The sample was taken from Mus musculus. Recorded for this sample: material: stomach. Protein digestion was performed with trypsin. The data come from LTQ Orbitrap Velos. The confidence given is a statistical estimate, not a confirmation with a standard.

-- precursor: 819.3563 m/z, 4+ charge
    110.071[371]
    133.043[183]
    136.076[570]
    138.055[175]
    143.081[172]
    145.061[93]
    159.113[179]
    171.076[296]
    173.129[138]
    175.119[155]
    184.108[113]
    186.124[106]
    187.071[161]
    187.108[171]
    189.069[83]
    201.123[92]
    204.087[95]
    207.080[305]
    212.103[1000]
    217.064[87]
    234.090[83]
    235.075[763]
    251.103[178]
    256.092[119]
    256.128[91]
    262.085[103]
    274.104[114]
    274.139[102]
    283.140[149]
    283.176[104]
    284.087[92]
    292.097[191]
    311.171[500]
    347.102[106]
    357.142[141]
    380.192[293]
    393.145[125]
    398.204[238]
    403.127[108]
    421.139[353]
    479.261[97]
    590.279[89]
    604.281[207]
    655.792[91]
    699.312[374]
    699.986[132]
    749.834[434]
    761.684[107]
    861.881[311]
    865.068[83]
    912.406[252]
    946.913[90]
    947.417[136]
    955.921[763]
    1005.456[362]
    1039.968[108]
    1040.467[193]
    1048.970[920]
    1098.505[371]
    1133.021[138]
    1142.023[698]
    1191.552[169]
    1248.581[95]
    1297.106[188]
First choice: M[Oxidation]SGEC[Carbamidomethyl]TPNVSVSVSTSHTSMSGSSSR[Methyl]GGGSGGGR
Confidence: 80%
Runners-up: other - 20%
Ion assignments: 110.071 (immonium H); 133.043 (immonium C(cam)); 145.061 (internal SG); 159.113 (internal VS-CO); 171.076 (b2-CH4SO); 175.119 (y1); 184.108 (internal PN-CO); 187.071 (internal GE); 187.108 (internal VS); 207.080 (a2); 212.103 (internal PN); 217.064 (b2-H2O); 234.090 (internal C[Carbamidomethyl]T-CO); 235.075 (b2); 256.092 (internal SGE-H2O); 256.128 (internal SVS-H2O); 262.085 (internal C[Carbamidomethyl]T); 274.104 (internal SGE); 274.139 (internal SVS); 292.097 (b3); 311.171 (internal PNV); 347.102 (internal GEC[Carbamidomethyl]); 357.142 (b4-CH4SO); 393.145 (a4); 398.204 (internal PNVS); 403.127 (b4-H2O); 421.139 (b4); 590.279 (y14²⁺); 604.281 (y8); 655.792 (y15²⁺); 699.312 (y16²⁺); 749.834 (y17²⁺); 761.684 (y25³⁺); 861.881 (y19²⁺); 865.068 (y28³⁺); 912.406 (y20²⁺); 946.913 (y21-H2O²⁺); 947.417 (y21-NH3²⁺); 955.921 (y21²⁺); 1005.456 (y22²⁺); 1039.968 (y23-H2O²⁺); 1040.467 (y23-NH3²⁺); 1048.970 (y23²⁺); 1098.505 (y24²⁺); 1133.021 (y25-H2O²⁺); 1142.023 (y25²⁺); 1191.552 (y26²⁺); 1248.581 (y27²⁺); 1297.106 (y28²⁺)